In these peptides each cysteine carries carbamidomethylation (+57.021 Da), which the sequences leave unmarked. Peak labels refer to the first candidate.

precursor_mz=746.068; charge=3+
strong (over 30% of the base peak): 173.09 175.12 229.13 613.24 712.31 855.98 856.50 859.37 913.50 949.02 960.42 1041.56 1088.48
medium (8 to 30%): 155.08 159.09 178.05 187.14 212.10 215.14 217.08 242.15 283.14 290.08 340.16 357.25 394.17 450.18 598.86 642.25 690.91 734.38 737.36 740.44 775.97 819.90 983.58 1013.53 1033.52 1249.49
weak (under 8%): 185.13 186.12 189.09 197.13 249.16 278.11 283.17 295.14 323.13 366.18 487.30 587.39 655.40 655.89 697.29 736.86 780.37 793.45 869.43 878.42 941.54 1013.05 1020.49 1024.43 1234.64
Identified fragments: y1 +R = 175.12, y5 = 587.39, y9 = 983.58, y11²⁺ +GR = 598.86, y12²⁺ +I = 655.40, y13²⁺ +A = 690.91, y14²⁺ +V = 740.44, y15²⁺ +A = 775.97, y16²⁺ +C = 855.98, y17²⁺ +D = 913.50, y18²⁺ +A = 949.02, y19²⁺ +Q = 1013.05, y20²⁺ +G = 1041.56, b2 +GP = 155.08, b3 +G = 212.10, b4 +Q = 340.16, y3-H2O²⁺ = 186.12, b4-NH3 = 323.13, b5-NH3 = 394.17, int(AI) = 185.13, int(TL-CO) = 187.14, int(TL-H2O) = 197.13, int(TL) = 215.14, int(AVA) = 242.15, int(PGQ) = 283.14
ID: GPGQADCAVAIGRPLGEVVTLR (prob. 99%)
Chemical formula: C95H162N30O30S
Cleavages seen: 13 of 21
Protein: A disintegrin and metalloproteinase with thrombospondin motifs 13 (ADAMTS13, Q76LX8)
Residues: 1207-1228
Residues whose order the peaks leave open: G1-P2, G12-R13, P14-E17, V18-L21

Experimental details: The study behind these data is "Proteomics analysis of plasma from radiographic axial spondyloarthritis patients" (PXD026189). The biological source of the sample is Homo sapiens. The sample: material: depleted plasma; treatment: adalimumab; clinical group: axial spondyloarthritis, responder. The proteins had been digested by trypsin. The spectra were recorded on Q Exactive HF.